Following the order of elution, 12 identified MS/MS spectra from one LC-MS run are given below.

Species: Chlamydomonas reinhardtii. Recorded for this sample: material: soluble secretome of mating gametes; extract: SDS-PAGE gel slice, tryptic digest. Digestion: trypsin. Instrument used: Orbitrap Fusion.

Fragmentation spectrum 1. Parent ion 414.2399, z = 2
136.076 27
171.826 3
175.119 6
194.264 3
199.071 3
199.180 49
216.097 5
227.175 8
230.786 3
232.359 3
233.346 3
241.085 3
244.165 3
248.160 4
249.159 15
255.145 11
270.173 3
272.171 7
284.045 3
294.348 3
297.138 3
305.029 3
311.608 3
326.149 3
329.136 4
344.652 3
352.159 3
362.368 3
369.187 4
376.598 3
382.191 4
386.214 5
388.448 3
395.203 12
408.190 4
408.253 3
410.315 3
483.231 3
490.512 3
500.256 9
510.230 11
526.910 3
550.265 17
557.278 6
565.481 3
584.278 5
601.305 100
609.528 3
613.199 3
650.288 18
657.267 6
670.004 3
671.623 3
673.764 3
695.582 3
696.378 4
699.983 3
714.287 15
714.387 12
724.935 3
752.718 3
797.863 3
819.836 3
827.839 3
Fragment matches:
175.12: y1
272.17: y2
386.21: y3
500.26: y4
601.31: y5
714.39: y6
227.18: b2
255.15: y2-17
369.19: y3-17
483.23: y4-17
584.28: y5-17
696.38: y6-18
199.18: a2
216.10: internal TN
Potential peptides:
* LITNNPR, probability 99%

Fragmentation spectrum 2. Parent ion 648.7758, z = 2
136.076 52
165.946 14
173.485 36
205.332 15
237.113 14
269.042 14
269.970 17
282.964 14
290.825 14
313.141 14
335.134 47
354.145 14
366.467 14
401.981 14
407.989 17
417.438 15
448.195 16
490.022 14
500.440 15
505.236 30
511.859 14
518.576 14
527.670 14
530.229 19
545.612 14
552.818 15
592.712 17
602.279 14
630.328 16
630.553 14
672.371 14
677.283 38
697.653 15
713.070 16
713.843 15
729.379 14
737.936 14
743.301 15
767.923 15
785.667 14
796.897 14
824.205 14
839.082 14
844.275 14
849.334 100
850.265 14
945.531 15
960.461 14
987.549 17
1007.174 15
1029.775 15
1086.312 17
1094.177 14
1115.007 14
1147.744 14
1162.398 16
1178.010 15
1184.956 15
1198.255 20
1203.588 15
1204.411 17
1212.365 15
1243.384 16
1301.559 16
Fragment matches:
849.33: y8
335.13: b3
505.24: b5
677.28: b7
530.23: y10-17^2+
136.08: immonium Y
Potential peptides:
* YGNLGDGDSQDR, probability 90%

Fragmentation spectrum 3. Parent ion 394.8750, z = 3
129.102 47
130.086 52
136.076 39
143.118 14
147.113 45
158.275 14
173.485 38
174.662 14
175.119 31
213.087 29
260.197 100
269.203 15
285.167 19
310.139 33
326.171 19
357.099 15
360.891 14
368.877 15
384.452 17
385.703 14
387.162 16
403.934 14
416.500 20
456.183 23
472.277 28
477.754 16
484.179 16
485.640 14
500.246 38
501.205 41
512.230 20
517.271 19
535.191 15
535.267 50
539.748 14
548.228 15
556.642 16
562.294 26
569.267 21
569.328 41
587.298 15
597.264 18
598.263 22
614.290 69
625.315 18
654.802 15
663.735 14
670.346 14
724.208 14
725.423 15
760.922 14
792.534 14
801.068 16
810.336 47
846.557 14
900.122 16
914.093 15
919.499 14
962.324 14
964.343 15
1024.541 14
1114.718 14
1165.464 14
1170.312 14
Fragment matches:
147.11: y1
260.20: y2
472.28: y4
569.33: y5
285.17: y5^2+
477.75: y8^2+
535.27: y9^2+
500.25: b4
614.29: b5
129.10: y1-18
130.09: y1-17
597.26: b5-17
310.14: internal PPD
326.17: internal PDL
387.16: internal DRD
501.21: internal DRDN
Potential peptides:
* IDRDNPPDLK, probability 99%

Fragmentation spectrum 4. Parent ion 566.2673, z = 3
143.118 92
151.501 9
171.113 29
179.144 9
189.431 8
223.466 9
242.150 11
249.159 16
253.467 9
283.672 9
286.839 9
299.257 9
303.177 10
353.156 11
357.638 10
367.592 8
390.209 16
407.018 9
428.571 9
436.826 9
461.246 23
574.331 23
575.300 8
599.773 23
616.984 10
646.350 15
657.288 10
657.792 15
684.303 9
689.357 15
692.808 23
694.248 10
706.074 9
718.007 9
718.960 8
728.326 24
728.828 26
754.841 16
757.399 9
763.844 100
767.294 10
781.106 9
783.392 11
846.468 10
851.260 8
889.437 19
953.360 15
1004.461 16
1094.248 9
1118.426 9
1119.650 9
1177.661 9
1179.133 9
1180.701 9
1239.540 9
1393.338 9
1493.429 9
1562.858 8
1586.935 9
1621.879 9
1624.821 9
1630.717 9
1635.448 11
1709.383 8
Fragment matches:
303.18: y3
390.21: y4
461.25: y5
574.33: y6
689.36: y7
889.44: y9
1004.46: y10
599.77: y12^2+
657.29: y13^2+
692.81: y14^2+
728.33: y15^2+
763.84: y16^2+
171.11: b2
242.15: b3
754.84: y16-18^2+
143.12: a2
657.79: y13^2+ iso1
728.83: y15^2+ iso1
Potential peptides:
* AVAAADGHDEADLASAGR, probability 99%

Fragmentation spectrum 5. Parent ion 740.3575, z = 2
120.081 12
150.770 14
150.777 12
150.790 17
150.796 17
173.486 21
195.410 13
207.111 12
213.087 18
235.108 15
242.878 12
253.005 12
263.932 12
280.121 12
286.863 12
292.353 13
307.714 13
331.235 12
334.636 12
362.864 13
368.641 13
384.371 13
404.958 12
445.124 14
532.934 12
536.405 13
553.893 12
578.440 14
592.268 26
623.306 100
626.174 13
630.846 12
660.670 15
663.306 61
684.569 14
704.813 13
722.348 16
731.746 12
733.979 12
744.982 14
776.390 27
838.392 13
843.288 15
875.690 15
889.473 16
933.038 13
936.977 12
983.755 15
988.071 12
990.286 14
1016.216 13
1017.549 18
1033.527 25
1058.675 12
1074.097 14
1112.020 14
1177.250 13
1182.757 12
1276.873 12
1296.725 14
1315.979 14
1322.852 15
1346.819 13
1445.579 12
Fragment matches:
592.27: y6
663.31: y7
776.39: y8
889.47: y9
1033.53: y11
623.31: y13^2+
235.11: b2
207.11: a2
120.08: immonium F
Potential peptides:
* FSPDGSLLASGSADR, probability 90%

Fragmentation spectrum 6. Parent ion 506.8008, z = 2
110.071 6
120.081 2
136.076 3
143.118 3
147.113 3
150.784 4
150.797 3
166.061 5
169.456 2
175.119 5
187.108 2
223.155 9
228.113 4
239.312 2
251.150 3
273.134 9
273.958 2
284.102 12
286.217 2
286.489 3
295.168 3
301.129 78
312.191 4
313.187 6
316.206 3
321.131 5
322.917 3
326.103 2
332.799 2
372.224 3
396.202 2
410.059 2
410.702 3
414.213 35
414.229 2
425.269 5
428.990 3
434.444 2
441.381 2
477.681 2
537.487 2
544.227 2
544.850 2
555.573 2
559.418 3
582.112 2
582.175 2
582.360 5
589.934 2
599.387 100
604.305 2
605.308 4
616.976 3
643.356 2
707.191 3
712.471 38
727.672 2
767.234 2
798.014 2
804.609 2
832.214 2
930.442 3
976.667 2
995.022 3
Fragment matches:
175.12: y1
599.39: y5
712.47: y6
425.27: y7^2+
301.13: b2
414.21: b3
372.22: y3-17
582.36: y5-17
396.20: b3-18
273.13: a2
223.16: internal HI-28
251.15: internal HI
312.19: internal PIT
110.07: immonium H
136.08: immonium Y
Potential peptides:
* YHIPITIR, probability 95%

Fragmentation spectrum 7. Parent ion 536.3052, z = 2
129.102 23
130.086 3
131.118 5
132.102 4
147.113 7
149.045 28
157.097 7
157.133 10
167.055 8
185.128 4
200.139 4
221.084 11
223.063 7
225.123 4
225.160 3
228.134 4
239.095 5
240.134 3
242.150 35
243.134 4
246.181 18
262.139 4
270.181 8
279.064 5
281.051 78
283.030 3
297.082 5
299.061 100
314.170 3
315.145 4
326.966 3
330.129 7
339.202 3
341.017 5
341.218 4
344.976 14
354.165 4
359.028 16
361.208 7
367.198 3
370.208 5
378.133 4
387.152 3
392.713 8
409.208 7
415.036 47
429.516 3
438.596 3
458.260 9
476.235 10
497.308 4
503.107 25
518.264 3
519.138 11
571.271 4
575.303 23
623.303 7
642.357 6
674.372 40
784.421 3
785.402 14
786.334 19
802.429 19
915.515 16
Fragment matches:
147.11: y1
246.18: y2
361.21: y3
476.24: y4
575.30: y5
674.37: y6
802.43: y7
915.52: y8
458.26: y8^2+
157.10: b2
270.18: b3
497.31: b5
130.09: y1-17
784.42: y7-18
785.40: y7-17
392.71: y7-18^2+
129.10: a2
314.17: internal VVD
330.13: internal VDD
341.22: internal VLQ
Potential peptides:
* GVLQVVDDVK, probability 99%

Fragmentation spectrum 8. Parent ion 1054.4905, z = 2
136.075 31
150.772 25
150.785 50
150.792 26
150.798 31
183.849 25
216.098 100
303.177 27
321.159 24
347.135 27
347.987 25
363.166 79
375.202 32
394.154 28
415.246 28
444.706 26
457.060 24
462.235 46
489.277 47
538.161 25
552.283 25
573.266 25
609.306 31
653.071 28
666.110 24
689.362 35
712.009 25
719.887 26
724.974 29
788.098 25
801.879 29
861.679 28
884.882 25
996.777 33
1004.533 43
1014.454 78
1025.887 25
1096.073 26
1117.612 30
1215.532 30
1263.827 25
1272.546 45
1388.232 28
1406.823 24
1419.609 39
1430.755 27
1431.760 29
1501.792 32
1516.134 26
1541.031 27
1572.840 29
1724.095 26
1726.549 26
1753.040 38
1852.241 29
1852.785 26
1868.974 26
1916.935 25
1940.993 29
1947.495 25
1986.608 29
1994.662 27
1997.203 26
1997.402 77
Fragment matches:
1014.45: y8
1215.53: y10
1272.55: y11
1419.61: y12
216.10: b2
363.17: b3
462.24: b4
689.36: b6
321.16: y2-17
573.27: b5-17
375.20: internal QFV
136.08: immonium Y
Potential peptides:
* SQFVQVFGNSPDETAYYR, probability 90%

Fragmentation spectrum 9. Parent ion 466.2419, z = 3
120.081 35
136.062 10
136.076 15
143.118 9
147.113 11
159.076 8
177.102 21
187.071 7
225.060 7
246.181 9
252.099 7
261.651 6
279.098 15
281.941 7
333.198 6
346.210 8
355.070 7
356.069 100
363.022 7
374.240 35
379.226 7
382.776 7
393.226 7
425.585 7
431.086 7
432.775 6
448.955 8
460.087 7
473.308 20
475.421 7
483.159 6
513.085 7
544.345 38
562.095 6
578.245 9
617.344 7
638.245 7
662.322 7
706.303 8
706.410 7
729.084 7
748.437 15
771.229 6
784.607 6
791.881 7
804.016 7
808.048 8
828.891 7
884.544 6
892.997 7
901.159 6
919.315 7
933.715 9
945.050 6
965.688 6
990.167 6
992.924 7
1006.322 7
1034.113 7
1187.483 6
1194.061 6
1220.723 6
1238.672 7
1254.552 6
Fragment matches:
147.11: y1
246.18: y2
374.24: y4
473.31: y5
544.35: y6
346.21: y7^2+
748.44: y8
187.07: b2
578.25: b5
706.30: b7
159.08: a2
120.08: immonium F
136.08: immonium Y
Potential peptides:
* GEYDLAGFAVGAVK, probability 99%

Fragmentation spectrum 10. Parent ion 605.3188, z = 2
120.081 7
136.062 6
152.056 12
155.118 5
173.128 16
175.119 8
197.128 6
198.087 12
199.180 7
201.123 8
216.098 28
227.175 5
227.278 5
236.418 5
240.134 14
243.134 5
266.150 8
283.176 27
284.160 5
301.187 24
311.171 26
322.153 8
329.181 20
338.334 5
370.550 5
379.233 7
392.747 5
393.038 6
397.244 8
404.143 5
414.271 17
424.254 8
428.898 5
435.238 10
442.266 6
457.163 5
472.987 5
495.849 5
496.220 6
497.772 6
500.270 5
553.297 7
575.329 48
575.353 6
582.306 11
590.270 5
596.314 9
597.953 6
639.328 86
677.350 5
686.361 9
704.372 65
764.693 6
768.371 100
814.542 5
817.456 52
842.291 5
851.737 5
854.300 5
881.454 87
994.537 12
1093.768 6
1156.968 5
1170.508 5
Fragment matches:
175.12: y1
322.15: y2
435.24: y3
582.31: y4
639.33: y5
768.37: y6
881.45: y7
994.54: y8
497.77: y8^2+
216.10: b3
329.18: b4
442.27: b5
575.33: y5-64
704.37: y6-64
817.46: y7-64
198.09: b3-18
311.17: b4-18
424.25: b5-18
553.30: b6-18
301.19: a4
414.27: a5
596.31: prec-18^2+
173.13: internal SL-28
199.18: internal LL-28
201.12: internal SL
227.18: internal LL
243.13: internal LE
120.08: immonium F
Potential peptides:
* AGSLLEGFLM(ox)R, probability 99%

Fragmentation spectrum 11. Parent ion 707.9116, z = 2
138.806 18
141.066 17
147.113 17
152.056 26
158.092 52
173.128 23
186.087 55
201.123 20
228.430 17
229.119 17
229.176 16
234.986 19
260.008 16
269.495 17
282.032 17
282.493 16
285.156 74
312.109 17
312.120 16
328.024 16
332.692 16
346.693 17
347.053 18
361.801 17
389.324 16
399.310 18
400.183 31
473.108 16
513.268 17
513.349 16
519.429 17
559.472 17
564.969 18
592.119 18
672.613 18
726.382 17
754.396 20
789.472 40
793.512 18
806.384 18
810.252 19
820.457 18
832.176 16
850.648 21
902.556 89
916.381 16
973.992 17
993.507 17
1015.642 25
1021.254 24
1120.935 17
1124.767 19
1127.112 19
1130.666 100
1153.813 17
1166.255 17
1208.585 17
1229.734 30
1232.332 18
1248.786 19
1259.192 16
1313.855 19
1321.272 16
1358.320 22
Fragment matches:
147.11: y1
789.47: y7
902.56: y8
1015.64: y9
1130.67: y10
1229.73: y11
186.09: b2
285.16: b3
400.18: b4
513.27: b5
158.09: a2
Potential peptides:
* NAVDLLETSLLVK, probability 99%

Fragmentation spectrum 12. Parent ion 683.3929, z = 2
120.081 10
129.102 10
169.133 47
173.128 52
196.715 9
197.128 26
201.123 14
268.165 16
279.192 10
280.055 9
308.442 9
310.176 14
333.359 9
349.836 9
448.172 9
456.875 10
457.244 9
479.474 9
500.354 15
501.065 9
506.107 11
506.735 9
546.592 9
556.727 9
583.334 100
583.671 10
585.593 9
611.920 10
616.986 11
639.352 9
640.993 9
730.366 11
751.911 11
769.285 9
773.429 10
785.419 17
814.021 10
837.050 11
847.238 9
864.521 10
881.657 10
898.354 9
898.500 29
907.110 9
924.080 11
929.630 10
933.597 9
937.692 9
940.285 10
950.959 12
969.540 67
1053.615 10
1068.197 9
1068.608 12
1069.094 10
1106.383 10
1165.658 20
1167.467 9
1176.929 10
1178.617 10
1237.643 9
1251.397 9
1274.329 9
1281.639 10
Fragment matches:
310.18: y2
457.24: y3
785.42: y6
898.50: y7
969.54: y8
1068.61: y9
1165.66: y10
583.33: y10^2+
201.12: b2
129.10: y1-18
639.35: y5-18
173.13: a2
268.17: internal PVA
120.08: immonium F
Potential peptides:
* SLPVALQSLFYK, probability 99%